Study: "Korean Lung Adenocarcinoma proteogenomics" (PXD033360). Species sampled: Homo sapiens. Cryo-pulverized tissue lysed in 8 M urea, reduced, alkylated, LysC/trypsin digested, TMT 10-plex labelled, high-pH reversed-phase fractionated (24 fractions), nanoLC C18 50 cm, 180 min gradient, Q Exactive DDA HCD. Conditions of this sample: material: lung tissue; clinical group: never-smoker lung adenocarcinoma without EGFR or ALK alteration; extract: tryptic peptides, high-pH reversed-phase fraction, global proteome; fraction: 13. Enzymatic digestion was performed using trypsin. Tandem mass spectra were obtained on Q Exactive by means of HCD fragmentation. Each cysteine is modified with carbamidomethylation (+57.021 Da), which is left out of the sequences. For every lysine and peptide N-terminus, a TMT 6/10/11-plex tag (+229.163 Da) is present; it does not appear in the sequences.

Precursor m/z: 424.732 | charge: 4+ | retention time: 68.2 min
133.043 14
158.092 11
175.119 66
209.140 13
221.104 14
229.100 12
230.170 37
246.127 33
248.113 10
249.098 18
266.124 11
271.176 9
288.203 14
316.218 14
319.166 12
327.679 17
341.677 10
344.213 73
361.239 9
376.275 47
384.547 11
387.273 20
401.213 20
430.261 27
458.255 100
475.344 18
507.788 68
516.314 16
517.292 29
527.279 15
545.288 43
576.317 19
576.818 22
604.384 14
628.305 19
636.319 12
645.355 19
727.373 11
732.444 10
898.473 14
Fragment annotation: y1 +R = 175.119 | y2 +I = 288.203 | y3 +V = 387.273 | y4 +E = 516.314 | y5 +E = 645.355 | y8^2 +VNR = 507.788 | y9^2 +H = 576.317 | y9^3 = 384.547 | b1 +N = 344.213 | b2 +N = 458.255 | b3 +S = 545.288 | b4^2 +H = 341.677 | y1-NH3 = 158.092 | y2-NH3 = 271.176 | y7-NH3 = 898.473 | b3-H2O = 527.279 | a1 = 316.218 | a2 = 430.261 | a3 = 517.292 | tag ion = 230.170 | y9^2 iso1 = 576.818
Potential peptides:
1) NNSHVNREEVIR | 99%
Modified residues: only the fixed ones | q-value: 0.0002 | Species: Homo sapiens | Order taken from the database: V5-R7